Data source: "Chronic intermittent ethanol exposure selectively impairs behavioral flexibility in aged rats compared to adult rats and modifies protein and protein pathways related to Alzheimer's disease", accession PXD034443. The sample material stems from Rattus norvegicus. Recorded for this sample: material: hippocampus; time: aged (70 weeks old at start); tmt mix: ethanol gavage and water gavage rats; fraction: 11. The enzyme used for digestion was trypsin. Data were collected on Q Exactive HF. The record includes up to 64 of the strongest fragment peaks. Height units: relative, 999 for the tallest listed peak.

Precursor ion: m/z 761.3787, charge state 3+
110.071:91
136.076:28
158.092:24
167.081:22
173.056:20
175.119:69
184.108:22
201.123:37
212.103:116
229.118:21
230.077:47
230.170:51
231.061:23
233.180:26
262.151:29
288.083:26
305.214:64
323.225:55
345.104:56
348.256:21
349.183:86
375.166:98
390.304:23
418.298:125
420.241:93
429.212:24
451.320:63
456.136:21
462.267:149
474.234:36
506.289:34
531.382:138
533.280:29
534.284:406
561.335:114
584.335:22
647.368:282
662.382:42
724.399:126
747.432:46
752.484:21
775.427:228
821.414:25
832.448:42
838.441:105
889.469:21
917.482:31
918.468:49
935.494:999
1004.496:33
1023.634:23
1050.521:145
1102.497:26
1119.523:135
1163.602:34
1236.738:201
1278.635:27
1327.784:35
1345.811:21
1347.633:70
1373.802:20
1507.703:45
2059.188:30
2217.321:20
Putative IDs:
1. [TMTpro]-DNLQGGDDLDPNYVLSSR: high
Chemical formula: C90[13C]7H153N25[15N]2O36 | Calculated mass: 2281.1147 Da | Share of listed intensity explained: 78% | Cleavages seen: 17 of 17 | Protein: Creatine kinase B-type (Ckb, P07335) | Protein positions: 113-130 | Species: Rattus norvegicus | Observed mass: 2281.114 Da | Order not fixed by the main ion series: none
Marked peaks:
mz,ion
175.119,y1
262.151,y2
349.183,y3
462.267,y4
561.335,y5
724.399,y6
838.441,y7
935.494,y8
1050.521,y9
1163.602,y10
1278.635,y11
1507.703,y14
420.241,b1
534.284,b2
647.368,b3
775.427,b4
832.448,b5
889.469,b6
1004.496,b7
1119.523,b8
1347.633,b10
158.092,y1-NH3
821.414,y7-NH3
917.482,y8-H2O
918.468,y8-NH3
1102.497,b8-NH3
506.289,a2
747.432,a4
173.056,int. GD
184.108,int. PN-CO
201.123,int. LS
212.103,int. PN
229.118,int. DL
230.077,int. GGD
231.061,int. DD
288.083,int. GDD
345.104,int. GGDD
375.166,int. PNY
474.234,int. PNYV
136.076,Imm-Y
305.214,tag ion